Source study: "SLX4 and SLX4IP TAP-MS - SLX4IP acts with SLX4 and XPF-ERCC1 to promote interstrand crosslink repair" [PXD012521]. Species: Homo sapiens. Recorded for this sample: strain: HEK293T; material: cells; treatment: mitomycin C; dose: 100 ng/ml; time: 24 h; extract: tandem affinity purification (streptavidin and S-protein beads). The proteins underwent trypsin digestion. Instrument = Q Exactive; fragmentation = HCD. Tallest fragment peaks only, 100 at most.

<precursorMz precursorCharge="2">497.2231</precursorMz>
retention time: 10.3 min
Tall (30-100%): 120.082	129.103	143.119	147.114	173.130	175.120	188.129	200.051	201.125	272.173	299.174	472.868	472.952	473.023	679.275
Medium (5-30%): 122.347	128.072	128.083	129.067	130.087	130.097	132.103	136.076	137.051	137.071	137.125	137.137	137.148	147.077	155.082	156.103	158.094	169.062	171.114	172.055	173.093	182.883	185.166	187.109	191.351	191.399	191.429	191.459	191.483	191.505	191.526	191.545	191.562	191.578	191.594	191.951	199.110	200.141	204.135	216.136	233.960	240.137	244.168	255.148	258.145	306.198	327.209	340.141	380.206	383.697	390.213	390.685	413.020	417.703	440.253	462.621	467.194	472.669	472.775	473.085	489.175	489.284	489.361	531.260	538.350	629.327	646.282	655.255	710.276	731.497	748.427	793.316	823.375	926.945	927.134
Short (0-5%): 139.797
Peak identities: 175.120 (y1 +R), 467.194 (y3 +EM[+31.9898]), 679.275 (y5 +PD), 340.141 (y5^2+), 793.316 (y6 +N), 201.125 (b2 +SL), 158.094 (y1-NH3), 173.130 (a2)
Candidates, best first: {"SLNPDEM[+31.9898]R": "90%"}
Precursor error: +8.4 ppm
Explained intensity: 19%
Cleavages seen: 4 of 7
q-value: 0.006
From protein: Importin subunit alpha-5 (KPNA1, P52294)
Location: 18-25
Protein's organism: Homo sapiens